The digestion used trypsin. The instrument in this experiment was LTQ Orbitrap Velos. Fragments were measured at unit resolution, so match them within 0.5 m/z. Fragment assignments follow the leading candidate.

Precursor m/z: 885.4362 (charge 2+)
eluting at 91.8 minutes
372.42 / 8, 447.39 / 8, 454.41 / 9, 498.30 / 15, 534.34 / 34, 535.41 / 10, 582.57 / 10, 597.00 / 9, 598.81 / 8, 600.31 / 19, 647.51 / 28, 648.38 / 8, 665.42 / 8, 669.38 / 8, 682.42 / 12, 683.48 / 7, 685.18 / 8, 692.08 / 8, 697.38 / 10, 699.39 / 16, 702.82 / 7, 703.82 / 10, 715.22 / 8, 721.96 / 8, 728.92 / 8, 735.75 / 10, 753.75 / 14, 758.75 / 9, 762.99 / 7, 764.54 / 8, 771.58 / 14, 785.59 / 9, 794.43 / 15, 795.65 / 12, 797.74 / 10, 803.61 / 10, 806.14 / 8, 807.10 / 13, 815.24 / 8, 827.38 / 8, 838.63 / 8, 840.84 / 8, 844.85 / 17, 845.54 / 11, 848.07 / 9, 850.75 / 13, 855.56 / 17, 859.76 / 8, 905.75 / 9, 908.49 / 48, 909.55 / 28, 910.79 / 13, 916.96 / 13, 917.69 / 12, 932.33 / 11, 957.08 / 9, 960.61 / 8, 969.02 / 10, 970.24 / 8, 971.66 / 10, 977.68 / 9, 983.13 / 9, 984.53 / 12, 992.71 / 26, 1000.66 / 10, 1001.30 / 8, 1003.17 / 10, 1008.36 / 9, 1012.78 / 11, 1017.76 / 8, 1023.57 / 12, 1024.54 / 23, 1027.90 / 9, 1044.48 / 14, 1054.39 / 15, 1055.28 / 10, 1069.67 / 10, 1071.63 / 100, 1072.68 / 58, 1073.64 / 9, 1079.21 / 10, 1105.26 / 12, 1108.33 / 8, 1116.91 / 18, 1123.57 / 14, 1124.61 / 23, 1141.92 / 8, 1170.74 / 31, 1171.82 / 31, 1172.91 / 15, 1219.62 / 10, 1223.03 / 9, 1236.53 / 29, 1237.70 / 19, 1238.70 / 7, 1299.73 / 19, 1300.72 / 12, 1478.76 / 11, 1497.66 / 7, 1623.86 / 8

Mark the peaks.
| m/z | ion |
|---|---|
| 447.39 | y5 |
| 534.34 | y6 |
| 647.51 | y7 |
| 794.43 | y8 |
| 908.49 | y9 |
| 1071.63 | y10 |
| 1170.74 | y11 |
| 1299.73 | y12 |
| 771.58 | y14 2+ |
| 600.31 | b5 |
| 699.39 | b6 |
| 1123.57 | b9 |
| 1623.86 | b15 |
| 682.42 | b6-NH3 |
| 1219.62 | b10-NH3 |
| 1478.76 | b13-NH3 |
| 535.41 | y6 isotope |
| 648.38 | y7 isotope |
| 909.55 | y9 isotope |
| 1072.68 | y10 isotope |
| 1300.72 | y12 isotope |

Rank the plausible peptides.
DINQEVYNFLSTAGAK
Posterior probability: 99%
Could also be: none found

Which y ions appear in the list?
y5, y6, y7, y8, y9, y10, y11, y12 and y14.

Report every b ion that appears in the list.
b5, b6, b9 and b15.